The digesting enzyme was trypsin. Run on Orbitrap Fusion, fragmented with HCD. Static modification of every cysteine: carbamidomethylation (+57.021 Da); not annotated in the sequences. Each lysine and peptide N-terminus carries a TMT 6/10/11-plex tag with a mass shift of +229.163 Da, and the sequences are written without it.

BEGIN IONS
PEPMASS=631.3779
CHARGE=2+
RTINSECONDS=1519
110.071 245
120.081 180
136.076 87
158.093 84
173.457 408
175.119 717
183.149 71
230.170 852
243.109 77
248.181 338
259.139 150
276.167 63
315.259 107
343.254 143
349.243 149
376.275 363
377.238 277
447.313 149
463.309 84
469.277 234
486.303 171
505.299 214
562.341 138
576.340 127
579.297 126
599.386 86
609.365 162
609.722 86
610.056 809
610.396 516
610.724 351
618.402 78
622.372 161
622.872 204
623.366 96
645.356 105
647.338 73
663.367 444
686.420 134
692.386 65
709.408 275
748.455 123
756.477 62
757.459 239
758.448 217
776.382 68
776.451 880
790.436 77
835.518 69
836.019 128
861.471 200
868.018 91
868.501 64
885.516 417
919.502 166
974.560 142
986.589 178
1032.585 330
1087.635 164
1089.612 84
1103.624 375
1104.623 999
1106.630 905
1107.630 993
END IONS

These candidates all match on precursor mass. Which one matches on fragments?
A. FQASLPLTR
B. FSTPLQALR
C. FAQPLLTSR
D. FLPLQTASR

FQASLPLTR, labeled A. Matches among the b and y ions: 14 for A, 5 for B, 6 for C and 4 for D.

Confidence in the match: very strong, 99%
Identified fragments: [(175.119, "y1+"), (276.167, "y2+"), (486.303, "y4+"), (599.386, "y5+"), (686.420, "y6+"), (757.459, "y7+"), (885.516, "y8+"), (377.238, "b1+"), (505.299, "b2+"), (576.340, "b3+"), (663.367, "b4+"), (776.451, "b5+"), (986.589, "b7+"), (1087.635, "b8+"), (158.093, "y1-NH3+"), (259.139, "y2-NH3+"), (469.277, "y4-NH3+"), (645.356, "b4-H2O+"), (758.448, "b5-H2O+"), (349.243, "a1+"), (748.455, "a5+"), (622.372, "p-H2O++"), (120.081, "F immonium"), (230.170, "tag ion"), (622.872, "p-H2O++ isotope")]
Another precursor seems to contribute: LTQSMAIIR, charge 2, m/z 631.38; its peaks: b5+ 790.436, b6+ 861.471, y8+ 919.502, b7+ 974.560